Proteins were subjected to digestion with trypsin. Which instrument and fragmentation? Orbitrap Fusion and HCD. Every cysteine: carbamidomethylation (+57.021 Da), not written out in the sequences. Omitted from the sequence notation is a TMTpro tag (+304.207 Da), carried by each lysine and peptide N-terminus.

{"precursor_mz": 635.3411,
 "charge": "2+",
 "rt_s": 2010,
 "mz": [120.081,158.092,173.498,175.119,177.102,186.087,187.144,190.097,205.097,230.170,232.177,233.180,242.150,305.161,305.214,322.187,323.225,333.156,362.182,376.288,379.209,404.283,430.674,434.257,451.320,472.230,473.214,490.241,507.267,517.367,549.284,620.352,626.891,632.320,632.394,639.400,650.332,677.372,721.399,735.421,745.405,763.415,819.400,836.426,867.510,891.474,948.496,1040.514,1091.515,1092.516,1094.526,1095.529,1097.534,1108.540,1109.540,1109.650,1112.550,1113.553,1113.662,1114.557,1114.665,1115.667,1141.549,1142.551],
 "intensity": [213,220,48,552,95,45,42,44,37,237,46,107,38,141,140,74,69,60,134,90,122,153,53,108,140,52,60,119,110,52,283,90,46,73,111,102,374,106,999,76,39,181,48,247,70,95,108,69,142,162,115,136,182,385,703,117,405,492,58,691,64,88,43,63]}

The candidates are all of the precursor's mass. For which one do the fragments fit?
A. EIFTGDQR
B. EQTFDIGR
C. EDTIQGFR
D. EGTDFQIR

C, namely EDTIQGFR. Matched ions (b and y): 3 for A, 3 for B, 13 for C and 3 for D.

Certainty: confident
Annotated peaks: y1 = 175.119 | y2 = 322.187 | y3 = 379.209 | y4 = 507.267 | y5 = 620.352 | y6 = 721.399 | y7 = 836.426 | b1 = 434.257 | b2 = 549.284 | b3 = 650.332 | b4 = 763.415 | b5 = 891.474 | b6 = 948.496 | y1-NH3 = 158.092 | y2-NH3 = 305.161 | y3-NH3 = 362.182 | y4-NH3 = 490.241 | y7-NH3 = 819.400 | b3-H2O = 632.320 | b4-H2O = 745.405 | a4 = 735.421 | internal GF-CO = 177.102 | internal QG = 186.087 | internal GF = 205.097 | internal IQ = 242.150 | internal QGF = 333.156 | immonium F = 120.081 | cleaved tag = 305.214